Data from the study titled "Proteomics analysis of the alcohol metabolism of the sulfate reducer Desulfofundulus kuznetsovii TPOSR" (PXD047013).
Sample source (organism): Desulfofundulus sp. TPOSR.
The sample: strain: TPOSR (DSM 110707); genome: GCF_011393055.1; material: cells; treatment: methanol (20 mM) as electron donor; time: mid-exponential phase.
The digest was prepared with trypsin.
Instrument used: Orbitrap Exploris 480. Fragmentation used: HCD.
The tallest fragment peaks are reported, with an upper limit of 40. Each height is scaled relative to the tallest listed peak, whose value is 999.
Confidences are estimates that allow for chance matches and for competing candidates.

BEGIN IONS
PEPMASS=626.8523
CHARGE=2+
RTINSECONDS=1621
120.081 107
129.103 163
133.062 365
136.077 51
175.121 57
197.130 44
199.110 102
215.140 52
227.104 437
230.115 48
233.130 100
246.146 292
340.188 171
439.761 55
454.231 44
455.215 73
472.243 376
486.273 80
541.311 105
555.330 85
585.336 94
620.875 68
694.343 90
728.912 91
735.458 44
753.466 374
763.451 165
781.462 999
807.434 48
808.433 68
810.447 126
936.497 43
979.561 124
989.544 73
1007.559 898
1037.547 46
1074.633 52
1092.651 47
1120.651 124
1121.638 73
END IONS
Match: ETVRVPVPEIN
Match confidence: secure
Modified residues: none
Calculated mass: 1251.6823 Da
Matched intensity: 76%
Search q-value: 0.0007
Precursor neutral mass: 1251.690 Da
Residues the ladder does not order: E1-R4, P6-V7
What each peak is:
| m/z | ion |
|---|---|
| 133.062 | y1 |
| 246.146 | y2 |
| 472.243 | y4 |
| 486.273 | b4 |
| 585.336 | b5 |
| 781.462 | b7 |
| 439.761 | b8++ |
| 1007.559 | b9 |
| 1120.651 | b10 |
| 454.231 | y4-H2O |
| 455.215 | y4-NH3 |
| 763.451 | b7-H2O |
| 989.544 | b9-H2O |
| 753.466 | a7 |
| 979.561 | a9 |
| 1092.651 | a10 |
| 197.130 | int VP |
| 199.110 | int PE-CO |
| 227.104 | int PE |
| 340.188 | int PEI |